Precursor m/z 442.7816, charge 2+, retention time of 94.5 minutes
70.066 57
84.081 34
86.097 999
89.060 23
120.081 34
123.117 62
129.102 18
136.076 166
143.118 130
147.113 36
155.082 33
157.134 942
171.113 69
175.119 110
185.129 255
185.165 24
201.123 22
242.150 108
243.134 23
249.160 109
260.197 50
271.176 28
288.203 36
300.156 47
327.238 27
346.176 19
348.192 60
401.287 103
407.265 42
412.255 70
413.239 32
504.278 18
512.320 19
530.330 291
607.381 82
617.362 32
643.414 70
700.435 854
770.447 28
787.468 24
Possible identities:
1. ALGIELLR | 99%
Formula: C40H73N11O11; Matched intensity: 80%; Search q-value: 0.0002; Order not shown by the fragments: none
Assignments:
86.097 immonium L/I
143.118 internal LG-28
157.134 a2
171.113 internal LG
175.119 y1
185.129 b2
242.150 b3
243.134 internal IE
271.176 y2-17
288.203 y2
300.156 internal GIE
401.287 y3
407.265 y7^2
413.239 internal LGIE
512.320 y4-18
530.330 y4
643.414 y5
700.435 y6

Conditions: Proteins were digested with trypsin. Data were collected with HCD fragmentation on Q Exactive HF.